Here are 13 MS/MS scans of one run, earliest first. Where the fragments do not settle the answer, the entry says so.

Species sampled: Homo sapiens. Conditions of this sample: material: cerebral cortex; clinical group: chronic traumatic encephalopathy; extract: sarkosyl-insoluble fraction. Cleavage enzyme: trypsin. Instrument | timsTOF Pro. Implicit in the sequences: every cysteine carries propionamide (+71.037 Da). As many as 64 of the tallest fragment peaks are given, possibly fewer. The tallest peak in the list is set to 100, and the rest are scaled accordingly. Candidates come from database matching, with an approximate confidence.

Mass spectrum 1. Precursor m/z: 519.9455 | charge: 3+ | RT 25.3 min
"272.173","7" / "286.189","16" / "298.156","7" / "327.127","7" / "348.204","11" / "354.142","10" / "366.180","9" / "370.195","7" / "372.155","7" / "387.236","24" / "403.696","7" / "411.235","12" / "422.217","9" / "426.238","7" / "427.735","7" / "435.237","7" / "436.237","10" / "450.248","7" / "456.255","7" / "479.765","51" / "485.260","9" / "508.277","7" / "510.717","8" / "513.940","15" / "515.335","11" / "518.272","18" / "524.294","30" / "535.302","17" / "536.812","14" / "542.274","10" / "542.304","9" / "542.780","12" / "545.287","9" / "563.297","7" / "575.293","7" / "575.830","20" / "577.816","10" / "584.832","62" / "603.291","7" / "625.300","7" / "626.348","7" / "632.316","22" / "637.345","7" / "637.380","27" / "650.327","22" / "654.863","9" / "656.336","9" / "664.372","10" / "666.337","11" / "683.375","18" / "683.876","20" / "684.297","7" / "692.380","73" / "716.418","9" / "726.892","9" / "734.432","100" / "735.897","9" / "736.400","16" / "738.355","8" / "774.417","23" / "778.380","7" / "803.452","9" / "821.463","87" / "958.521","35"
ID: SSGGTPLHSPLHTPR[Methyl], 85%
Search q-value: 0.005 | Protein's organism: Homo sapiens | Precursor neutral mass: 1556.815 Da | Order not shown by the fragments: G3-T5, P6-L7, P14-R15
Labelled peaks: y_2 = 286.189 | int. PLH = 348.204 | b_5-H2O = 372.155 | y_3 = 387.236 | b_9-H2O++ = 403.696 | y_7++ = 411.235 | int. PLHS = 435.237 | y_8++ = 479.765 | precursor-H2O+++ = 513.940 | y_4 = 524.294 | y_10-H2O++ = 575.830 | y_10++ = 584.832 | y_11-H2O++ = 626.348 | y_5 = 637.380 | y_12-H2O++ = 654.863 | y_13-H2O++ = 683.375 | y_13-H2O++ isotope = 683.876 | y_13++ = 692.380 | y_6-H2O = 716.418 | y_14-H2O++ = 726.892 | y_6 = 734.432 | y_14++ = 735.897 | y_14++ isotope = 736.400 | y_7-H2O = 803.452 | y_7 = 821.463 | y_8 = 958.521

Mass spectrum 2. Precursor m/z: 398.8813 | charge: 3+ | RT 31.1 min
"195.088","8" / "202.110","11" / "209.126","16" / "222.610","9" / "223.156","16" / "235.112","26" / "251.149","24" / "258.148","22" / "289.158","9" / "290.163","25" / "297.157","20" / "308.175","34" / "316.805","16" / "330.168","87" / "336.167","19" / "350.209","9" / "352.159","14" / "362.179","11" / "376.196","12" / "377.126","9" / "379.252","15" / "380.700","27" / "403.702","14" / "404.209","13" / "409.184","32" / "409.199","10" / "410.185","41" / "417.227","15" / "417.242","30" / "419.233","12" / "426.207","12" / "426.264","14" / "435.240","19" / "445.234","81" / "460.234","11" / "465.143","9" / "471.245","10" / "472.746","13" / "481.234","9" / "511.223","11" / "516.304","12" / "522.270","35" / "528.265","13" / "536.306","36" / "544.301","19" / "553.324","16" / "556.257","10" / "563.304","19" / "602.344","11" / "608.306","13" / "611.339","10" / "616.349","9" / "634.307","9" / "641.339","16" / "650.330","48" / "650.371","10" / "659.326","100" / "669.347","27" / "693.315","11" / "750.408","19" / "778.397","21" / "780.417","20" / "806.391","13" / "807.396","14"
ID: HIGHVDFLEK, 99%
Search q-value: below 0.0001 | Protein's organism: Homo sapiens | Precursor neutral mass: 1193.622 Da | Order not shown by the fragments: H1-I2, E9-K10
Labelled peaks: int. GH = 195.088 | a_2 = 223.156 | b_2 = 251.149 | y_2-H2O = 258.148 | b_3-H2O = 290.163 | b_3 = 308.175 | b_6++ = 330.168 | int. HVD = 352.159 | b_7++ = 403.702 | int. GHVD = 409.184 | b_4 = 445.234 | b_8++ = 460.234 | y_8++ = 472.746 | a_5 = 516.304 | y_4 = 536.306 | b_5 = 544.301 | y_5-NH3 = 634.307 | b_6 = 659.326 | y_6 = 750.408 | a_7 = 778.397 | b_7 = 806.391

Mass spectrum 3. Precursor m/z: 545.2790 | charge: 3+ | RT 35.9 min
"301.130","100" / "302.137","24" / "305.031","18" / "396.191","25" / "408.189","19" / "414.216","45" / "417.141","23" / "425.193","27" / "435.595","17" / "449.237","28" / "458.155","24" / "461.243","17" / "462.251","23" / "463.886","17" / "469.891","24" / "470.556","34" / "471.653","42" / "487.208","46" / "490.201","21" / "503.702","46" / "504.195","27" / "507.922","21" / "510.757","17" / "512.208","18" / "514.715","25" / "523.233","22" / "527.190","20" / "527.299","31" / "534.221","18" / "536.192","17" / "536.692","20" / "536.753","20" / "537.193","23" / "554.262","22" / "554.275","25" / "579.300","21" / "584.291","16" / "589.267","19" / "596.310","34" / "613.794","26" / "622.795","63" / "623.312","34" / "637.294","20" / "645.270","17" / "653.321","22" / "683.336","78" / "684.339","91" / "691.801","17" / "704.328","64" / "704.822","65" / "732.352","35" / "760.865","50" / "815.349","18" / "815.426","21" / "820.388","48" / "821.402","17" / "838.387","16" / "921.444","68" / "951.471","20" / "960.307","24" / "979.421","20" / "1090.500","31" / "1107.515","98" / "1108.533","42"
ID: ILYHWTHSFSSQK, 99%
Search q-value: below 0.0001 | Protein's organism: Homo sapiens | Precursor neutral mass: 1632.815 Da | Order not shown by the fragments: S10-K13
Labelled peaks: int. LYH = 414.216 | int. HWT = 425.193 | y_4 = 449.237 | int. YHW = 487.208 | b_8-H2O++ = 510.757 | b_4 = 527.299 | y_9++ = 554.262 | b_9-H2O++ = 584.291 | y_5 = 596.310 | y_10-H2O++ = 613.794 | y_10++ = 622.795 | y_6 = 683.336 | y_11++ = 704.328 | y_12++ = 760.865 | y_7 = 820.388 | y_8 = 921.444 | b_7 = 951.471 | y_9-NH3 = 1090.500 | y_9 = 1107.515

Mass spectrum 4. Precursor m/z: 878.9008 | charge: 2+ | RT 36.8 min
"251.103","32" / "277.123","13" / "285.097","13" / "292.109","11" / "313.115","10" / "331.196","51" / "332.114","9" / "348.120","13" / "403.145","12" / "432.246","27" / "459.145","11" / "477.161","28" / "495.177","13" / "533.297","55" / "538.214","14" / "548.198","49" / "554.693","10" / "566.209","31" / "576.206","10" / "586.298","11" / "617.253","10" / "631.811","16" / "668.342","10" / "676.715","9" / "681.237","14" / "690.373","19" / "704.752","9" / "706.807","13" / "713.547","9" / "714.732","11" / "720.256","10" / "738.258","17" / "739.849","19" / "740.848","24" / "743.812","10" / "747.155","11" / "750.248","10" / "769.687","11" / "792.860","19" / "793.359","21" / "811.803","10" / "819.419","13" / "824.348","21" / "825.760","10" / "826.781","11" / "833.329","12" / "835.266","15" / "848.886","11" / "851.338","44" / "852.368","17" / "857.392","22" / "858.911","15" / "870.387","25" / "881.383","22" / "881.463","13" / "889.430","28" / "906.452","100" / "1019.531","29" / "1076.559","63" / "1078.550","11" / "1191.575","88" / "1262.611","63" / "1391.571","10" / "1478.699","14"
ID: DYSEADGLSER[Deamidated]TTPSK, 90%
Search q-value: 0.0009 | Protein's organism: Homo sapiens | Precursor neutral mass: 1755.787 Da | Order not shown by the fragments: D1-Y2, S3-E4, P14-K16
Labelled peaks: a_2 = 251.103 | y_3 = 331.196 | b_3-H2O = 348.120 | int. SEAD = 403.145 | y_4 = 432.246 | b_4-H2O = 477.161 | b_4 = 495.177 | y_5 = 533.297 | a_5 = 538.214 | b_5-H2O = 548.198 | b_5 = 566.209 | y_12++ = 631.811 | b_6 = 681.237 | y_6 = 690.373 | b_7-H2O = 720.256 | b_7 = 738.258 | y_14++ = 739.849 | y_7 = 819.419 | b_8-H2O = 833.329 | b_8 = 851.338 | precursor-NH3++ = 870.387 | y_8-NH3 = 889.430 | y_8 = 906.452 | y_9 = 1019.531 | y_10 = 1076.559 | y_11 = 1191.575 | y_12 = 1262.611 | y_14 = 1478.699

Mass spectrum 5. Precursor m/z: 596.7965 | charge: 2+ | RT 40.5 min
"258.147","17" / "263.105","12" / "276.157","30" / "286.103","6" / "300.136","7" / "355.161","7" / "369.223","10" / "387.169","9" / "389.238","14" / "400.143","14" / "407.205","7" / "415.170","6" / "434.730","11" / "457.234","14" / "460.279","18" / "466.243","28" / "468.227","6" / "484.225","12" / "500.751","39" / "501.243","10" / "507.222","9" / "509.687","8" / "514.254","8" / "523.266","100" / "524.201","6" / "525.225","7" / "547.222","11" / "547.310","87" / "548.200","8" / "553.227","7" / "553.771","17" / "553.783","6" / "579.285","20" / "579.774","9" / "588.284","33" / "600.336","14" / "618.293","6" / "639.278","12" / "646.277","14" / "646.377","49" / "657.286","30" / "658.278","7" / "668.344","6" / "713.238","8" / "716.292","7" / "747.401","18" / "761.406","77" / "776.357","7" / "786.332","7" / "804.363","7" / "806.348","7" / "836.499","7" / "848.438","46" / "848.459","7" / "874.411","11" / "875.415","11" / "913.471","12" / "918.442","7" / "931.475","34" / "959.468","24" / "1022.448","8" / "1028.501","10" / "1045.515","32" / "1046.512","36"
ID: FNT[Dehydrated]SDVSAIEK, 90%
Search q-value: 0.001 | Protein's organism: Homo sapiens | Precursor neutral mass: 1191.578 Da | Order not shown by the fragments: E10-K11
Labelled peaks: y_2-H2O = 258.147 | y_2 = 276.157 | int. T[Dehydrated]SD = 286.103 | y_3 = 389.238 | y_9-H2O++ = 457.234 | y_4 = 460.279 | y_9++ = 466.243 | y_10-H2O++ = 514.254 | y_10++ = 523.266 | b_5 = 547.222 | y_5 = 547.310 | precursor-NH3++ = 588.284 | a_6 = 618.293 | b_6 = 646.277 | y_6 = 646.377 | b_7-NH3 = 716.292 | y_7 = 761.406 | a_8 = 776.357 | b_8-H2O = 786.332 | b_8 = 804.363 | y_8 = 848.438 | y_9-H2O = 913.471 | y_9 = 931.475 | y_10-NH3 = 1028.501 | y_10 = 1045.515 | y_10 isotope = 1046.512

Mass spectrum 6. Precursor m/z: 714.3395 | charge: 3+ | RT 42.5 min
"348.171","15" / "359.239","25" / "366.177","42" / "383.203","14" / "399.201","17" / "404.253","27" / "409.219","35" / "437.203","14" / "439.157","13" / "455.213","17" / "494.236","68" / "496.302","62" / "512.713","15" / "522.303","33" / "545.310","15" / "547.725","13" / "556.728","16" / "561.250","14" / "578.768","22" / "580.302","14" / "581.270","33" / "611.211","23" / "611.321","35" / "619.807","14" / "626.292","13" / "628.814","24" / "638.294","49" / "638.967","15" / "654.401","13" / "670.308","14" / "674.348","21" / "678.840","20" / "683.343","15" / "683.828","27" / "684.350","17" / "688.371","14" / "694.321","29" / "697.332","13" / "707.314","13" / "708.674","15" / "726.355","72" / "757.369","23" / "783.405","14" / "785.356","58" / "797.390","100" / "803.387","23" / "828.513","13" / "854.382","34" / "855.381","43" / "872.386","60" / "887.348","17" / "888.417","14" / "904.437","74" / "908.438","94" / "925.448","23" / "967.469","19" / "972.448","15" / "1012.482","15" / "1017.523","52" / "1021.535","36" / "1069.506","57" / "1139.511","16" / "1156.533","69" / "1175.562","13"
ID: N[Deamidated]LHQSGFSLSGSQADDHIAR, 98%
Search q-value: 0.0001 | Protein's organism: Homo sapiens | Precursor neutral mass: 2139.997 Da | Order not shown by the fragments: N1-H3, I18-R20
Labelled peaks: b_3-H2O = 348.171 | y_3 = 359.239 | b_3 = 366.177 | y_7++ = 399.201 | int. ADDH = 439.157 | b_4 = 494.236 | y_4 = 496.302 | y_11++ = 578.768 | b_5 = 581.270 | y_5 = 611.321 | b_6 = 638.294 | y_13-NH3++ = 670.308 | y_13++ = 678.840 | precursor-NH3+++ = 708.674 | y_6 = 726.355 | b_7 = 785.356 | y_7 = 797.390 | b_8-H2O = 854.382 | b_8 = 872.386 | y_17++ = 888.417 | y_8-NH3 = 908.438 | y_8 = 925.448 | b_9-H2O = 967.469 | y_9 = 1012.482 | y_10 = 1069.506 | y_11-NH3 = 1139.511 | y_11 = 1156.533

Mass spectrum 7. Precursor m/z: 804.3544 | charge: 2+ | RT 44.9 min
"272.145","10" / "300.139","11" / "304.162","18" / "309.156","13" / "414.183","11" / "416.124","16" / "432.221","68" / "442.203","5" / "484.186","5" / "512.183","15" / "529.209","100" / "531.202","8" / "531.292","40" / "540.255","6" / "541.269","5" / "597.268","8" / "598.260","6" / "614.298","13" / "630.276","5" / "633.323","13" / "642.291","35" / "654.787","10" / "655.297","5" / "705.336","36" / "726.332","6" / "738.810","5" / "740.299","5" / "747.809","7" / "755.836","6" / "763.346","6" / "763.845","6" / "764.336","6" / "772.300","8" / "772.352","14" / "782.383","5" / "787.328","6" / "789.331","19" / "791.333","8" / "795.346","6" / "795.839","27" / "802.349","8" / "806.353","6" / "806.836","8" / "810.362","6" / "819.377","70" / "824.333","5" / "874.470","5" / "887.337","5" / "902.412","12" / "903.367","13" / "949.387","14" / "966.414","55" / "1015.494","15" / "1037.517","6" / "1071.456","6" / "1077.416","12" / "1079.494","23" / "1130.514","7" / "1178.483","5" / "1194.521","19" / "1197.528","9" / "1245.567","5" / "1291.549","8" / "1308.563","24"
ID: none found
Precursor neutral mass: 1606.694 Da

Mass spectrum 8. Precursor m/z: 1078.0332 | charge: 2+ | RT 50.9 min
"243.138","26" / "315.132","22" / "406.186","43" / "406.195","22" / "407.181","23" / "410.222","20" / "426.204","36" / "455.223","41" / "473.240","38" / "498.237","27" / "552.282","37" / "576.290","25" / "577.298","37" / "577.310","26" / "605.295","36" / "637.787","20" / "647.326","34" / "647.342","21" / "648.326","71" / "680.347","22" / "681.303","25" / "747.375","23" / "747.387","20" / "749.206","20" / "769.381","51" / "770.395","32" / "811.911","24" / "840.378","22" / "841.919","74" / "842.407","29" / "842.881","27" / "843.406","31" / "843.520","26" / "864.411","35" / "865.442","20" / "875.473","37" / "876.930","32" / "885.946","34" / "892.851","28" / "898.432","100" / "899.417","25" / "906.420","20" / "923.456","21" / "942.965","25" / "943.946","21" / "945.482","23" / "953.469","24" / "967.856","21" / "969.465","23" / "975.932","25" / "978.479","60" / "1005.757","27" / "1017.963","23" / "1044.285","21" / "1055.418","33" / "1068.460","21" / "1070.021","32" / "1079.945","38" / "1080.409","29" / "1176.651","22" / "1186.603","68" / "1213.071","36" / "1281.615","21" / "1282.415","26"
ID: SLAGGSPGAAEAPGSAQVAGLCGR, 90%
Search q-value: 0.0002 | Protein's organism: Homo sapiens | Precursor neutral mass: 2154.052 Da | Order not shown by the fragments: S1-S6, P7-A10, P13-S15, Q17-V18, G20-L21, C22-R24
Labelled peaks: y_3 = 406.186 | b_6-H2O = 455.223 | b_6 = 473.240 | b_7-H2O = 552.282 | y_5 = 576.290 | y_6 = 647.326 | b_9-H2O = 680.347 | b_10 = 769.381 | y_18++ = 841.919 | y_19-NH3++ = 876.930 | b_11 = 898.432 | y_9 = 945.482 | b_12 = 969.465 | y_12 = 1186.603 | b_16 = 1281.615

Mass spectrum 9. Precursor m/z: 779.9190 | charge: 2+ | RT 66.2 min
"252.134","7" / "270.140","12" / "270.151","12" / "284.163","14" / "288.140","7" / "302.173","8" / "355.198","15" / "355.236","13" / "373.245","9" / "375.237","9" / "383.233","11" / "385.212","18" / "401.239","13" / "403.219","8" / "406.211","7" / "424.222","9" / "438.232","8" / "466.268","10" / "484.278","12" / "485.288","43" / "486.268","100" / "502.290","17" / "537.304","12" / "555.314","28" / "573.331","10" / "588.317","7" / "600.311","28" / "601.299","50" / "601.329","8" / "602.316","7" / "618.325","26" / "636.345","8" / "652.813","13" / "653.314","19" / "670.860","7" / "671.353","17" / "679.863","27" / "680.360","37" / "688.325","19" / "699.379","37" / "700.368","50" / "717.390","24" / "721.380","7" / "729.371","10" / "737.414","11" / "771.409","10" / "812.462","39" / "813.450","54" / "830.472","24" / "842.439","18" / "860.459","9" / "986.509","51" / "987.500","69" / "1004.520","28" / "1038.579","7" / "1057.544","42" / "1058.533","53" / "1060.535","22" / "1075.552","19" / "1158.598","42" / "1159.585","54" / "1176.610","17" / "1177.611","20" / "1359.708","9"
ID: none found
Precursor neutral mass: 1557.823 Da

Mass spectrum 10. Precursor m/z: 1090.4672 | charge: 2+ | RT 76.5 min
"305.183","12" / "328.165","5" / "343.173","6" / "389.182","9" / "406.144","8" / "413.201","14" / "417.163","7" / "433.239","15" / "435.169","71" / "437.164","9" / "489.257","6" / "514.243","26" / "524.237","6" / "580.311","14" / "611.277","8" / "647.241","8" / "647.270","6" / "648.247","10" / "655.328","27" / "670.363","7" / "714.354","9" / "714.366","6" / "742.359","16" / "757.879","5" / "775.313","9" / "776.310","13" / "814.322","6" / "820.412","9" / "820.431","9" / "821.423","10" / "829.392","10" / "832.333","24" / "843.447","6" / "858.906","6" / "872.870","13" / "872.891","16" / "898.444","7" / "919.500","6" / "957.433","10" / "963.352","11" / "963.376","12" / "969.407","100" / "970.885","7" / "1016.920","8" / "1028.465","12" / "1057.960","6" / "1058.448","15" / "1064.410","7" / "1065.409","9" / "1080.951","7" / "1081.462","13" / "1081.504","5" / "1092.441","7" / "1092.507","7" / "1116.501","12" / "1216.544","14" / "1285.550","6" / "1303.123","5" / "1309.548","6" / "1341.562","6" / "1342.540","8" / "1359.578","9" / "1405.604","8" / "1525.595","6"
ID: LEPSDLSEDSDYDSIWTAH, 90%
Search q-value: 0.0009 | Protein's organism: Homo sapiens | Precursor neutral mass: 2178.920 Da | Order not shown by the fragments: L1-E2, P3-L6, D9-Y12, S14-I15, T17-H19
Labelled peaks: y_3 = 328.165 | int. PSDL = 413.201 | y_4 = 514.243 | b_5-H2O = 524.237 | b_6 = 655.328 | y_6 = 714.354 | a_7 = 714.366 | b_7 = 742.359 | y_7 = 829.392 | y_17++ = 969.407 | precursor-H2O++ = 1081.462 | y_11 = 1309.548 | y_13 = 1525.595

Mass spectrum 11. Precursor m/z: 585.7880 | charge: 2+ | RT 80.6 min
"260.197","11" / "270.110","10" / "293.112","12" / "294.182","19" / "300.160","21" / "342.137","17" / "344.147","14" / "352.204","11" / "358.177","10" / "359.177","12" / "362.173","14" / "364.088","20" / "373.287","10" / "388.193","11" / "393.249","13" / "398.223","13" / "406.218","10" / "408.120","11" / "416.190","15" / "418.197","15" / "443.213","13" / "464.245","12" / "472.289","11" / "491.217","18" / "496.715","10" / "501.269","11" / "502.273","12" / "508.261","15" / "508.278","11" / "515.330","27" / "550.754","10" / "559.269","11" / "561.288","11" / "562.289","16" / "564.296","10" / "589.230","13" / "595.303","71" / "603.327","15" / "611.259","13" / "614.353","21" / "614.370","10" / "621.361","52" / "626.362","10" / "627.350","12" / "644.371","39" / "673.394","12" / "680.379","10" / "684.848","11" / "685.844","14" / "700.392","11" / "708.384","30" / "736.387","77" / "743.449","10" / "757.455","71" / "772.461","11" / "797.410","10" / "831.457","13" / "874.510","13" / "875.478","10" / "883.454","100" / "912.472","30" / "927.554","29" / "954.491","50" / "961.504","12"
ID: DTAFDLDVFK, 99%
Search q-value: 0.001 | Protein's organism: Homo sapiens | Precursor neutral mass: 1169.561 Da | Order not shown by the fragments: D1-T2, F9-K10
Labelled peaks: b_3-H2O = 270.110 | y_2 = 294.182 | int. DLD = 344.147 | int. DVF = 362.173 | y_3 = 393.249 | int. DLDV = 443.213 | int. FDLD = 491.217 | y_4 = 508.278 | y_5 = 621.361 | y_6 = 736.387 | y_7 = 883.454 | y_8 = 954.491

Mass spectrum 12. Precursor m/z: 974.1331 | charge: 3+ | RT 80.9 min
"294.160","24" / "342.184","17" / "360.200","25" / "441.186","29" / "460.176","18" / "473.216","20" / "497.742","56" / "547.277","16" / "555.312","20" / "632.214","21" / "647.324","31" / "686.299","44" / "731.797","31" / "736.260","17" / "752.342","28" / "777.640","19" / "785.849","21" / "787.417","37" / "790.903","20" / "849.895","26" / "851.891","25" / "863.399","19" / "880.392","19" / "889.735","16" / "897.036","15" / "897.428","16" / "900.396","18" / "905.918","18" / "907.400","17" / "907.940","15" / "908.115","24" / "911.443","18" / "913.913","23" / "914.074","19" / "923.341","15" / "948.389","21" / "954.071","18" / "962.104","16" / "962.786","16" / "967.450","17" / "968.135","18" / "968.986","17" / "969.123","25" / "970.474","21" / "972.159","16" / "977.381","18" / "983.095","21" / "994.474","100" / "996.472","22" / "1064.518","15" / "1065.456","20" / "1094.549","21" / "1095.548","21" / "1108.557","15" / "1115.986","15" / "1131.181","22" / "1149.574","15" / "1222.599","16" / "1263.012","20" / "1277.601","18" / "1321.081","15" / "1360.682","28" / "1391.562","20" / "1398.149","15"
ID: HSSSCLPLPEFVDNTQVPSYCLNAR with an M+1 precursor, 70%; or HSSSCLPLPEFVDNTQ[Deamidated]VPSYCLNAR, 15%
Protein's organism: Homo sapiens | Precursor neutral mass: 2919.377 Da (M+1 peak)
Labelled peaks for the leading candidate: y_3 = 360.200 | int. CLNA = 473.216 | y_8++ = 497.742 | y_9++ = 547.277 | y_5 = 647.324 | b_6 = 686.299 | b_15++ = 849.895 | y_7-NH3 = 880.392 | y_7 = 897.428 | b_16++ = 913.913 | precursor-NH3+++ = 968.135 | y_8 = 994.474 | y_19-H2O++ = 1108.557

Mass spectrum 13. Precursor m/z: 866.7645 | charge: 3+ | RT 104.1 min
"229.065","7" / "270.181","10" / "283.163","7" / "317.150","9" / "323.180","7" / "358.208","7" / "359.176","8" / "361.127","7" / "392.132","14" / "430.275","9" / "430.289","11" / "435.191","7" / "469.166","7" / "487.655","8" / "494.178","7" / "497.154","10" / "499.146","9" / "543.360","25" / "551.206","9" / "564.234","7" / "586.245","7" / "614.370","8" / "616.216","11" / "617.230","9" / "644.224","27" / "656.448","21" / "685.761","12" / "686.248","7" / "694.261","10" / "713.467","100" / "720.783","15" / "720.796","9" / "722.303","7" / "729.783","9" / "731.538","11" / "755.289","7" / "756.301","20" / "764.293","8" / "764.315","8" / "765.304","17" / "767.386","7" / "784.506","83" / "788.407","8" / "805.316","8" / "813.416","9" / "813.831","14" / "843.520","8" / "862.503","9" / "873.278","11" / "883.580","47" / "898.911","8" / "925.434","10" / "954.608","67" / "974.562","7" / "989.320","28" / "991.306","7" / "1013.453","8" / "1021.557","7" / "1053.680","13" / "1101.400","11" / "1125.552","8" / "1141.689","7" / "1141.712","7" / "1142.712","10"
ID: [Formyl]-YCMFNDDIQGTASVAVAGILAALR, 80%
Precursor neutral mass: 2597.272 Da
Labelled peaks: int. VAV = 270.181 | y_4 = 430.275 | a_3 = 469.166 | b_3 = 497.154 | y_5 = 543.360 | b_4 = 644.224 | y_6 = 656.448 | y_7 = 713.467 | y_8 = 784.506 | b_6 = 873.278 | y_9 = 883.580 | y_10 = 954.608 | y_11 = 1053.680 | b_8 = 1101.400